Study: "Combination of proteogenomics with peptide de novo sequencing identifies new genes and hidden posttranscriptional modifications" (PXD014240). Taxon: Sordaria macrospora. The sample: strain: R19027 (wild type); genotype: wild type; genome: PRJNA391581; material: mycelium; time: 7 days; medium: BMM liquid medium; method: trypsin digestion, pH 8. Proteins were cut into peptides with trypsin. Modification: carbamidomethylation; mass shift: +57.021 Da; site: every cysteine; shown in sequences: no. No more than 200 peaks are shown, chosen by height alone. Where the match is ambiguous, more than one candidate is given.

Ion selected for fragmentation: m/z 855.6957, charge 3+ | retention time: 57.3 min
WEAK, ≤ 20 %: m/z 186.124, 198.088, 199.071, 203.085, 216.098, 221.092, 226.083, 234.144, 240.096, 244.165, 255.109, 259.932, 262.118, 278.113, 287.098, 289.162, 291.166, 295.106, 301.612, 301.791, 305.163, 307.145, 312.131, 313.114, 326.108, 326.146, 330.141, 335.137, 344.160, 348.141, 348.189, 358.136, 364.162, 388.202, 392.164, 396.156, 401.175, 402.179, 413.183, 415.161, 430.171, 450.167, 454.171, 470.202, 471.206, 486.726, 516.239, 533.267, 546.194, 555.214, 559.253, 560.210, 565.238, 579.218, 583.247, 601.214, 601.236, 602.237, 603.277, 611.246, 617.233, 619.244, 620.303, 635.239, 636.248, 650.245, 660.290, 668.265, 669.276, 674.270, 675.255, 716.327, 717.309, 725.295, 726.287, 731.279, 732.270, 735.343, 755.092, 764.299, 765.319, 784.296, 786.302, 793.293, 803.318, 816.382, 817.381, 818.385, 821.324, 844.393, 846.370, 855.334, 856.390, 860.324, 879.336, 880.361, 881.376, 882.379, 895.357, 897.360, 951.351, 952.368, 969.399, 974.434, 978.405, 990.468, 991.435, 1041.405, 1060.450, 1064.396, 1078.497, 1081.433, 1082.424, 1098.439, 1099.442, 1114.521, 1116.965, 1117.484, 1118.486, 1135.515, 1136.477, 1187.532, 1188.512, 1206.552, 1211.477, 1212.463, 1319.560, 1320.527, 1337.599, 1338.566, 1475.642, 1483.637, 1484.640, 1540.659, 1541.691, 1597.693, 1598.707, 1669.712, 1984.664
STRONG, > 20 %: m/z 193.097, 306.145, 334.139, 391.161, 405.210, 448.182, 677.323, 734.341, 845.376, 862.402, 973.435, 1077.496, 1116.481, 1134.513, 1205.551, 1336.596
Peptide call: [Acetyl]-AGYGGYGGGDAGGFMAGSQQGGSQGGGSK 99%
Modified residues: acetylation on the N-terminus
Molecular formula: C105H153N33O41S
Monoisotopic mass: 2564.0622 Da
Error: +1.2 ppm
Intensity explained: 80%
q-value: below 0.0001
Protein match: RFA2 protein (SMACR_04802, A0A8S9A6W6)
Protein's organism: Sordaria macrospora
Measured neutral mass: 2564.065 Da
Labelled peaks: 1134.513 [y13] | 734.341 [y9] | 448.182 [b5] | 391.161 [b4] | 1205.551 [y14] | 334.139 [b3] | 306.145 [a3] | 862.402 [y10] | 1336.596 [y15] | 405.210 [y5] | 1077.496 [y12] | 193.097 [internal GY-CO] | 845.376 [y10-NH3] | 677.323 [y8] | 1116.481 [y26²⁺] | 973.435 [y11-NH3] | 620.303 [y7] | 278.113 [internal GYG] | 1598.707 [y18 M+1] | 1188.512 [y14-NH3] | 611.246 [b6] | 990.468 [y11] | 1064.396 [b13-H2O] | 348.189 [y4] | 1337.599 [y15 M+1] | 533.267 [y6] | 1597.693 [y18] | 335.137 [internal GYGG] | 879.336 [b10-H2O] | 291.166 [y3] | 1484.640 [y16 M+1] | 516.239 [y6-NH3] | 725.295 [b8] | 221.092 [internal GY] | 1206.552 [y14 M+1] | 1319.560 [y15-NH3] | 1483.637 [y16] | 583.247 [a6] | 844.393 [y10-H2O] | 1135.515 [y13 M+1] | 1187.532 [y14-H2O] | 969.399 [y23-NH3²⁺] | 668.265 [b7] | 216.098 [internal SQ] | 716.327 [y9-H2O] | 1540.659 [y17] | 1060.450 [y12-NH3] | 287.098 [internal GGGD] | 603.277 [y14²⁺] | 430.171 [b5-H2O] | 307.145 [a3 M+1] | 1211.477 [b14-H2O] | 486.726 [y11-H2O²⁺] | 660.290 [y8-NH3] | 764.299 [b9-H2O] | 717.309 [y9-NH3] | 401.175 [internal GSQQ] | 234.144 [y2] | 198.088 [internal SQ-H2O] | 735.343 [y9 M+1] | 203.085 [internal MA] | 392.164 [b4 M+1] | 559.253 [y13-NH3²⁺] | 262.118 [internal GGF] | 974.434 [y11-NH3 M+1] | 330.141 [internal QGGS] | 402.179 [internal GSQQ M+1] | 1078.497 [y12 M+1]